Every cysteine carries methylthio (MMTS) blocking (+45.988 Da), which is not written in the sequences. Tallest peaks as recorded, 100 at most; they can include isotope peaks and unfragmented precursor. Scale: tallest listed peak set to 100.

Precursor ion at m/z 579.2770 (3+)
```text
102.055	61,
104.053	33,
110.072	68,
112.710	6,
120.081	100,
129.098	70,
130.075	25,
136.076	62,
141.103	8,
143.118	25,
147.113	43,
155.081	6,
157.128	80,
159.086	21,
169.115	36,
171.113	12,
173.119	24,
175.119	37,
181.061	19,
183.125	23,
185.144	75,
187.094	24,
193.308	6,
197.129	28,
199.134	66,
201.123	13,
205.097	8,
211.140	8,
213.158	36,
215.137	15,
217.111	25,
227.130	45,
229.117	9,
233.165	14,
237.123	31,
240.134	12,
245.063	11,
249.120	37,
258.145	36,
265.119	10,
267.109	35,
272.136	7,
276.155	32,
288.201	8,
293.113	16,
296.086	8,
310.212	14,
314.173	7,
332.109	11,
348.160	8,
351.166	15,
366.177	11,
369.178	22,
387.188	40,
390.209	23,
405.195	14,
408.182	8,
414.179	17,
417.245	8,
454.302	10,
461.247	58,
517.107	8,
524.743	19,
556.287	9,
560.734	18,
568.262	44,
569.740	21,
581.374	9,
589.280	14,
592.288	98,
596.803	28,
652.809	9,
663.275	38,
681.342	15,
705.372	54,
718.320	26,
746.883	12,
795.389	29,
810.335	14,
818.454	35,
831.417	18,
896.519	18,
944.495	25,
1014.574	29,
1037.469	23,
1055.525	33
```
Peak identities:
a_1: 102.055
imm H: 110.072
imm F: 120.081
imm Y: 136.076
y_1: 147.113
y_2-H2O: 258.145
y_2: 276.155
int. VEH: 366.177
y_3-H2O: 387.188
y_3: 405.195
int. EHF: 414.179
y_4: 568.262
y_9^2+: 596.803
y_10-NH3^2+: 652.809
b_6-H2O: 663.275
y_5: 681.342
y_6: 795.389
b_7-H2O: 810.335
b_9-H2O: 1037.469
y_8: 1055.525
Peptide: EDAVEHFLNLYEEK
Match confidence: very strong, 99%
Could also be: none
Formula: C78H114N18O27
Theoretical neutral mass: 1734.8101 Da
Explained intensity: 31%
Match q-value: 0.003
From protein: Poly [ADP-ribose] polymerase 1 (PARP1, P26446)

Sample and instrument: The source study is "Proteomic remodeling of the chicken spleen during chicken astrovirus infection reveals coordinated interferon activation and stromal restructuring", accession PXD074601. Taxon: Gallus gallus. The sample: strain: specific-pathogen-free White Leghorn; material: spleen; time: 4 days post-infection. Protease used: trypsin. MS/MS acquired on Q Exactive.